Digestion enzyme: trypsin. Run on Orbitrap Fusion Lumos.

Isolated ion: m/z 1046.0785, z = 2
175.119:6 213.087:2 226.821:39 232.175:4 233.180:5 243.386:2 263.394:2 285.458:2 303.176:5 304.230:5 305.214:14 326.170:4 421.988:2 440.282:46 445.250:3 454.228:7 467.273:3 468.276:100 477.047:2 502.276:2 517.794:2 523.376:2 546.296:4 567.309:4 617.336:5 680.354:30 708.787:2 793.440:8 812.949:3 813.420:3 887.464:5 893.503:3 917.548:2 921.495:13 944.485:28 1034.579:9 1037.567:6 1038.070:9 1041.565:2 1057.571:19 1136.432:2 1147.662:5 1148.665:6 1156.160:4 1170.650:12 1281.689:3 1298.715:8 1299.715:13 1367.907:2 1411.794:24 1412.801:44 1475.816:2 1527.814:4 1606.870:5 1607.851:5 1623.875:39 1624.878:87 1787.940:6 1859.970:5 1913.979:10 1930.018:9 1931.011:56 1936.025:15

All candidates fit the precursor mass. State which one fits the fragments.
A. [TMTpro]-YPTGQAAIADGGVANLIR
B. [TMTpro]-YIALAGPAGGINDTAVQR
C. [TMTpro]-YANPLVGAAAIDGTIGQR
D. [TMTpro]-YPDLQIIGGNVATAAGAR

Chosen: D ([TMTpro]-YPDLQIIGGNVATAAGAR). Looking at matched b and y ions, we get 3 for A, 4 for B, 4 for C and 18 for D.

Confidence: almost certain
Marked peaks: [(468.276, "b1"), (440.282, "a1"), (1623.875, "y17"), (680.354, "b3"), (944.485, "y11"), (1411.794, "y15"), (1057.571, "y12"), (305.214, "intact tag"), (921.495, "b5"), (1170.650, "y13"), (1038.070, "precursor-NH3²⁺ M+1"), (1034.579, "b6"), (793.440, "b4"), (1298.715, "y14"), (454.228, "PDLQ internal"), (1037.567, "precursor-NH3²⁺"), (1148.665, "b7 M+1"), (175.119, "y1"), (1147.662, "b7"), (303.176, "y3"), (887.464, "y10"), (617.336, "y7"), (546.296, "y6"), (567.309, "PDLQI internal"), (326.170, "PDL internal"), (893.503, "a5"), (445.250, "y5"), (1281.689, "y14-NH3"), (813.420, "y9-NH3"), (213.087, "PD internal")]